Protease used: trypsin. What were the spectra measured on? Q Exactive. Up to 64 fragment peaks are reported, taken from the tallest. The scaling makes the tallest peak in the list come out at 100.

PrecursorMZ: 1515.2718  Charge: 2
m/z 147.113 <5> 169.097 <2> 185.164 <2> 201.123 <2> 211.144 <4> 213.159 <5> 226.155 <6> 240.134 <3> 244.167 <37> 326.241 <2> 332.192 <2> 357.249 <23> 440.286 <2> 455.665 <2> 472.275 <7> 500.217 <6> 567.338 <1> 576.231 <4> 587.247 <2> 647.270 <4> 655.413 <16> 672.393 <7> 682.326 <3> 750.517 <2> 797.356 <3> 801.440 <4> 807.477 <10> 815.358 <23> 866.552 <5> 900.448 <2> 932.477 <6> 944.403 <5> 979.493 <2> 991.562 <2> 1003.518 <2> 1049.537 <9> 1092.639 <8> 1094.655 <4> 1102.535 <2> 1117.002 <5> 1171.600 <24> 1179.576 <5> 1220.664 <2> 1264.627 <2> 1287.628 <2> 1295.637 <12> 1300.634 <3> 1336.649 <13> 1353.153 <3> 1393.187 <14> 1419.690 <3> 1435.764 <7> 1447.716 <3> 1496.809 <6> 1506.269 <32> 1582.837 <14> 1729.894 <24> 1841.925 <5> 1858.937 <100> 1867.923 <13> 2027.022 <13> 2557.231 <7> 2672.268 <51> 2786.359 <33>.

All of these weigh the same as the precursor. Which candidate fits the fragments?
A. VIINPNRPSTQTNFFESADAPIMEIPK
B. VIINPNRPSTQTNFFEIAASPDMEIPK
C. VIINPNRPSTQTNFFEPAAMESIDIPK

C, VIINPNRPSTQTNFFEPAAMESIDIPK. Totals of matched b and y ions: 18 for A, 18 for B and 26 for C.

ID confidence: 99%
Peak assignments: y1 = 147.113 | int(PA) = 169.097 | a2 = 185.164 | int(SI) = 201.123 | int(IP) = 211.144 | b2 = 213.159 | y2-18 = 226.155 | int(PAA) = 240.134 | y2 = 244.167 | b3 = 326.241 | y3 = 357.249 | b4 = 440.286 | y4 = 472.275 | int(PAAME) = 500.217 | int(PAAMES) = 587.247 | y6 = 672.393 | y7 = 801.440 | b7 = 807.477 | y8 = 932.477 | b9 = 991.562 | y9 = 1003.518 | b19^2+ = 1049.537 | y11 = 1171.600 | b21^2+ = 1179.576 | b11 = 1220.664 | y23^2+ = 1295.637 | y12 = 1300.634 | b13 = 1435.764 | y13 = 1447.716 | prec-18^2+ = 1506.269 | b14 = 1582.837 | b15 = 1729.894 | b16-17 = 1841.925 | b16 = 1858.937 | b18 = 2027.022 | b25 = 2786.359